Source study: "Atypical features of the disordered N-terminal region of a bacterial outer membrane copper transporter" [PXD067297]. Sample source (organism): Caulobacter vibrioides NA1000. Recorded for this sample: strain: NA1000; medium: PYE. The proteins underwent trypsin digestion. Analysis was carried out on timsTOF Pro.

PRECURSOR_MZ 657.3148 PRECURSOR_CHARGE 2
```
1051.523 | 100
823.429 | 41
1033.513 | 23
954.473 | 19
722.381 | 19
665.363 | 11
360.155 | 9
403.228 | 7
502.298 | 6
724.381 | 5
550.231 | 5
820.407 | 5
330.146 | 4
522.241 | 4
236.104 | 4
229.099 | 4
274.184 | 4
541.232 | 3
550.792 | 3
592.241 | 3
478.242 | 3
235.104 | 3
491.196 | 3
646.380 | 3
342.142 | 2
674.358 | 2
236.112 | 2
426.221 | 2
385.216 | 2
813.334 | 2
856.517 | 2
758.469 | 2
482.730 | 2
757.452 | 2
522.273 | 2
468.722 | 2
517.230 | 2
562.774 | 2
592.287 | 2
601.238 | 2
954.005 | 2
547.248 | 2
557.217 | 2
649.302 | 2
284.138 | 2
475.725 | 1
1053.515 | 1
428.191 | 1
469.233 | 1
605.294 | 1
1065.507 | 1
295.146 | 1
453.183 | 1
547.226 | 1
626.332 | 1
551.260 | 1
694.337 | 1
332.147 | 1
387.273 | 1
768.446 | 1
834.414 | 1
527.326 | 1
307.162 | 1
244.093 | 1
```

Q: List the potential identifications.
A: DFPMTGYVEVR - secure, 99%

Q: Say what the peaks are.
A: 1051.523 y9, 823.429 y7, 1033.513 y9-H2O, 954.473 y8, 722.381 y6, 665.363 y5, 360.155 b3, 403.228 y3, 502.298 y4, 550.231 int PMTGY, 330.146 int PMT, 229.099 int PM, 274.184 y2, 592.241 b5, 235.104 a2, 491.196 b4, 342.142 b3-H2O, 385.216 y3-H2O, 649.302 int PMTGYV, 453.183 int MTGY